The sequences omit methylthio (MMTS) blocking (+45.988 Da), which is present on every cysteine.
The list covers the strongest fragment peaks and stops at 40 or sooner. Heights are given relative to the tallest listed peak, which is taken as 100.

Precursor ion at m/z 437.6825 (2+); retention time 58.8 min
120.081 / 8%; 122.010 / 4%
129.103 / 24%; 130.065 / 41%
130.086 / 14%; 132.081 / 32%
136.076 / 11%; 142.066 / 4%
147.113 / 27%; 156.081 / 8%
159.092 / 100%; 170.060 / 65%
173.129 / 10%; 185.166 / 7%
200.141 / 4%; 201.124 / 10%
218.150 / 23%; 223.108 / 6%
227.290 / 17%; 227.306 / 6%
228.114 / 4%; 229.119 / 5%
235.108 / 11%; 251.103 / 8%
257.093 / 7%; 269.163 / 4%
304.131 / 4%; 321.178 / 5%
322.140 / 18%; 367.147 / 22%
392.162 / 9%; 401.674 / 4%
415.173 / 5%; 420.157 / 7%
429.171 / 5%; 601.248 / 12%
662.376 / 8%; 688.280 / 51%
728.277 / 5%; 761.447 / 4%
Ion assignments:
159.092 immonium W
688.280 y6+
147.113 y1+
129.103 y1-H2O+
218.150 y2+
367.147 y3+
322.140 internal SYA
130.086 y1-NH3+
601.248 y5+
136.076 immonium Y
235.108 internal YA
201.124 y2-NH3+
251.103 internal SY
223.108 internal SY-CO
429.171 p-NH3++
304.131 internal SYA-H2O
200.141 y2-H2O+
Matches:
- WSYACAK | 0.99
PTMs: only the fixed ones
Theoretical neutral mass: 873.3513 Da
Precursor error: -1.0 ppm
Matched intensity: 56%
Bond coverage: 5 of 6
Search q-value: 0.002
Precursor neutral mass: 873.350 Da

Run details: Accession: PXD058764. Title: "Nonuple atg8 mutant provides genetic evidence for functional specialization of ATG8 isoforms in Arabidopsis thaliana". Organism: Arabidopsis thaliana. Enzyme used for proteolysis: trypsin. Fragment spectra were generated by HCD and measured on Orbitrap Exploris 480.